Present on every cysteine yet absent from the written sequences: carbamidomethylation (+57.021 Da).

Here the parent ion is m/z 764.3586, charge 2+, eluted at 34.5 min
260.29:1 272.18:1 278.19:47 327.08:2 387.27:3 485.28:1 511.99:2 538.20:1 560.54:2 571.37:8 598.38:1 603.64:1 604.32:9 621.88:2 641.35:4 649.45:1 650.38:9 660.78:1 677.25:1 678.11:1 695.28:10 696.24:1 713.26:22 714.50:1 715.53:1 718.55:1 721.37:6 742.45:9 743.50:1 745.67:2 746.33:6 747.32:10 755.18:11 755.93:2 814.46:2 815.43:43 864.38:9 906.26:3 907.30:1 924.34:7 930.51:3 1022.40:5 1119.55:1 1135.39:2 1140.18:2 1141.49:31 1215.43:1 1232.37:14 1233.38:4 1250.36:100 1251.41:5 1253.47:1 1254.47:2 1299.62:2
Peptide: VEGTPNDPNPNDPR(+6.02) (very strong)
Modified residues: a heavy SILAC label on R14
Theoretical neutral mass: 1526.7057 Da
Precursor mass error: -2.0 ppm
Bond coverage: 6 of 13
Protein: Mannose-1-phosphate guanylyltransferase regulatory subunit alpha (Gmppa, Q922H4)
Position in protein: 353-366
Annotation:
b12	1250.36
y2	278.19
y7	815.43
y10	1141.49
b7	713.26
b12-18	1232.37
p-18^2	755.18
b7-18	695.28
y12^2	650.38
y5	604.32
y10^2	571.37
b9	924.34
b12 isotope	1251.41
b12-18 isotope	1233.38
y12-18^2	641.35
b4	387.27
b9-18	906.26
y8	930.51

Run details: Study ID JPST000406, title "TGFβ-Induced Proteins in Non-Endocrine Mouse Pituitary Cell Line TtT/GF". The specimen is from Mus musculus. The sample: strain: TtT/GF; material: cultured cells; silac mix: vehicle (light) and SB431542 TGFβ receptor I inhibitor (heavy); fraction: fraction 1. The proteins underwent trypsin digestion. Spectrometer: LTQ Orbitrap. Fragments were measured at unit resolution, so match them within 0.5 m/z.